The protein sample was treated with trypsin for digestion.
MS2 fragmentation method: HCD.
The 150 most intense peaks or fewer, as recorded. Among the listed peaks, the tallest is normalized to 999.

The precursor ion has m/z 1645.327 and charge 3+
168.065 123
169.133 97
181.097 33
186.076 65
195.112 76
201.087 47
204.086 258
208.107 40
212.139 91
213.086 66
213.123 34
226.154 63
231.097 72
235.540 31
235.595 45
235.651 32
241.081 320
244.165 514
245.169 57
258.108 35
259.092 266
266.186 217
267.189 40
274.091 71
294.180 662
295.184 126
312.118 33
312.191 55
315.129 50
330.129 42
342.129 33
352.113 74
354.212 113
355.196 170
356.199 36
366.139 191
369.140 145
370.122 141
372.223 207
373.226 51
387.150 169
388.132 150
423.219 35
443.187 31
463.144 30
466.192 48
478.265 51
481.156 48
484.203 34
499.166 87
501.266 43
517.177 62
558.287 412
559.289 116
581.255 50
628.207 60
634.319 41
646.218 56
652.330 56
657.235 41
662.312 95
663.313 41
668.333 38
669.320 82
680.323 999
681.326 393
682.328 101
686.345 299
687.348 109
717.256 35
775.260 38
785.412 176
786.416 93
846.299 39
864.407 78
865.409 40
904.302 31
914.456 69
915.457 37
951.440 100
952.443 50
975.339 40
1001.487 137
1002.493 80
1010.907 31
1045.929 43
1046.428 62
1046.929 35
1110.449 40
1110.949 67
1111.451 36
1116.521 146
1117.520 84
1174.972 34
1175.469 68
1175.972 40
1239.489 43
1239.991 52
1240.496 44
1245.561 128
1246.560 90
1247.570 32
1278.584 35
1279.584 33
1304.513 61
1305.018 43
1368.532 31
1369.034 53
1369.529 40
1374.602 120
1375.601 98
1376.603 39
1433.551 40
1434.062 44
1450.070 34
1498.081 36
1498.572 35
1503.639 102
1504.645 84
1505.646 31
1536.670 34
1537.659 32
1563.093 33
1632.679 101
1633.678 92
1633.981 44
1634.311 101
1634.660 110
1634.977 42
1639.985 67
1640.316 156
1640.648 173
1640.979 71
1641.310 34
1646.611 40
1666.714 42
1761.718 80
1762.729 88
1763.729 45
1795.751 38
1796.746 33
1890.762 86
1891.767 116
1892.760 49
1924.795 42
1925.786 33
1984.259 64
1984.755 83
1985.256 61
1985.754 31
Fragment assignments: no assignments
Assignment: none found
Measured neutral mass: 4932.959 Da